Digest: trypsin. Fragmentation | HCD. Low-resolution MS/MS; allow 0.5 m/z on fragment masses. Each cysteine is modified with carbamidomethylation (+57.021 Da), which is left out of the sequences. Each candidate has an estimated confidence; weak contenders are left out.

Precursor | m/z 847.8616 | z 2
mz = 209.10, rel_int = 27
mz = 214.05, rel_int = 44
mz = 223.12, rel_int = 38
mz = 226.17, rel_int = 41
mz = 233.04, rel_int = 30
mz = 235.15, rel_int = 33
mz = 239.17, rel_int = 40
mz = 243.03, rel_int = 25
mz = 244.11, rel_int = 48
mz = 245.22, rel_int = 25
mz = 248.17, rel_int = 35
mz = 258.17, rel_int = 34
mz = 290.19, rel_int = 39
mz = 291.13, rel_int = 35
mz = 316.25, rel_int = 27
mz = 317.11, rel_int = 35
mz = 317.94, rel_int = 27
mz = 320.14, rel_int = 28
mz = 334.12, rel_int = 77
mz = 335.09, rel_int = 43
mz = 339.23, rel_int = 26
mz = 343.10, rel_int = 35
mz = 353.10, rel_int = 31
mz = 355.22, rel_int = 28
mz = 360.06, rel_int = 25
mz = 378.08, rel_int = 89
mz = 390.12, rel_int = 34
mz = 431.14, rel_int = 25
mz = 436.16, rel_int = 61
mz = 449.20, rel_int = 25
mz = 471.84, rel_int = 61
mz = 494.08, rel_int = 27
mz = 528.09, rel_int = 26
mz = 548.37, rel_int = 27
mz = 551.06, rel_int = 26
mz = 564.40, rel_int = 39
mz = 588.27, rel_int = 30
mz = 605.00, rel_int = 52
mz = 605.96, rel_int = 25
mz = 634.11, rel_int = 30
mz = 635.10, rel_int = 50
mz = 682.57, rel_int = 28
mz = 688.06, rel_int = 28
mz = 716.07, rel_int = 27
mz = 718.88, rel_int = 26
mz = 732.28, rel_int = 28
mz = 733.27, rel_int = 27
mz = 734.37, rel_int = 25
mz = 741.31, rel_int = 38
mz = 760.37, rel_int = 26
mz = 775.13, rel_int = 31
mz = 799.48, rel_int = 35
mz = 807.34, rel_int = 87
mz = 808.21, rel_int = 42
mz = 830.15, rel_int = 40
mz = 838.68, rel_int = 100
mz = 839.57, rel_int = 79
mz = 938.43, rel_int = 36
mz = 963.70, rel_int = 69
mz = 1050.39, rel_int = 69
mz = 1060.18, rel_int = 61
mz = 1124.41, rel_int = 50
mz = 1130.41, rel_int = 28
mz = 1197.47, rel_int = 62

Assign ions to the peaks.
* 378.08 = y4
* 564.40 = y5 +W
* 635.10 = y6 +A
* 807.34 = y8 +GD
* 1050.39 = y11 +SGV
* 1197.47 = y12 +F
* 732.28 = b6
* 1060.18 = b10
* 360.06 = y4-H2O
* 233.04 = b2-H2O
* 320.14 = b3-H2O
* 223.12 = a2
* 838.68 = parent-H2O^2
* 808.21 = y8 13C

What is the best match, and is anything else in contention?
YSSCFSGVGDAWSSGK - secure, 99%